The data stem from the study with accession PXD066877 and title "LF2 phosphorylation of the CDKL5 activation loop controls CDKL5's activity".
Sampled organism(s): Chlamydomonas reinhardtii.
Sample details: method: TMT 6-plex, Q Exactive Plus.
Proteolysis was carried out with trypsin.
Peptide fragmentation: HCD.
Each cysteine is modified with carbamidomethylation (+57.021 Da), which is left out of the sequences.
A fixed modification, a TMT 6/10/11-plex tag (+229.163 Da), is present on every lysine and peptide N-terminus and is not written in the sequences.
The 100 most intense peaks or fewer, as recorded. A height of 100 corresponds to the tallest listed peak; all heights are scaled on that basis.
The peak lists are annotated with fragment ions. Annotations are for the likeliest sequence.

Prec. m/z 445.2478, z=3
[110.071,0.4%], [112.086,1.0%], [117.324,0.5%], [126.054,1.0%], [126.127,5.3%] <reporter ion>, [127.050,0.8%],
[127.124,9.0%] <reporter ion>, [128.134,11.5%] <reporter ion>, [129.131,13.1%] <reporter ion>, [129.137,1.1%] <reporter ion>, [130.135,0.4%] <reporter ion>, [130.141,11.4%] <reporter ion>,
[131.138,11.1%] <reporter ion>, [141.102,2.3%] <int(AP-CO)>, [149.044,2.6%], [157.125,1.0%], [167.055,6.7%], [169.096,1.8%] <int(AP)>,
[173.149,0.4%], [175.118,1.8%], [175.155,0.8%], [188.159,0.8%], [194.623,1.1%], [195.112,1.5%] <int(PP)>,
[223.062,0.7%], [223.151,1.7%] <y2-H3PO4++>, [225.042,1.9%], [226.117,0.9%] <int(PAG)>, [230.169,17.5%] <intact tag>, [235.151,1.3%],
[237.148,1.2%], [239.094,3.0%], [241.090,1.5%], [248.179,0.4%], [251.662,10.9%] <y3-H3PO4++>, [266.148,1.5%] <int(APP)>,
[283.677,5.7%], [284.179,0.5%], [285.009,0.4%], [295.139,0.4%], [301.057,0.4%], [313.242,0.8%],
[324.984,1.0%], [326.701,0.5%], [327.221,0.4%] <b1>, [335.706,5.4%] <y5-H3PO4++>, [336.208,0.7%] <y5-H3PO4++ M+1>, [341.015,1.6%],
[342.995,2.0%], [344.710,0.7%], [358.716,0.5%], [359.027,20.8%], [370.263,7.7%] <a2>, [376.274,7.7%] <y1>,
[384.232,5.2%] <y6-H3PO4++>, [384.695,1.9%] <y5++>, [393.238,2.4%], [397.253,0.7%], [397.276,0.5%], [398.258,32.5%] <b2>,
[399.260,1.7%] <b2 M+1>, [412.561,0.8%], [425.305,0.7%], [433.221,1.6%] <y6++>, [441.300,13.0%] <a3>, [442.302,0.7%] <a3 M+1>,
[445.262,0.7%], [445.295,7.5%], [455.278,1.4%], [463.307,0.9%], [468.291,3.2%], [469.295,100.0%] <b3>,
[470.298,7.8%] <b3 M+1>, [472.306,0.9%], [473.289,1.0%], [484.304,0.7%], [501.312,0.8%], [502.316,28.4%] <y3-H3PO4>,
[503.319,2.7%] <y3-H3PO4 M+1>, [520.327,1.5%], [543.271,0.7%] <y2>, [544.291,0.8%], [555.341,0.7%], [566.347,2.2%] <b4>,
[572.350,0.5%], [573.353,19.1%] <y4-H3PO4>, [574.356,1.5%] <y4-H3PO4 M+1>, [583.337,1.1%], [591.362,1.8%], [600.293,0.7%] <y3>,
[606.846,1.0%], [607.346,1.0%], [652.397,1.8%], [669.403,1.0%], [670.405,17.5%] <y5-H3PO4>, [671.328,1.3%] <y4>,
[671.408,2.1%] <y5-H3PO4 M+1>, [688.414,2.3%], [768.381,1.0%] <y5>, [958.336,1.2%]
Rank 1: PAAPPAGS(ph)K
Est. probability: 99%
Modifications: phosphorylation on S8 | Formula: C51[13C]8H99N12[15N]2O18P | Bonds covered: 8 of 8 | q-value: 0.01 | Order taken from the database: none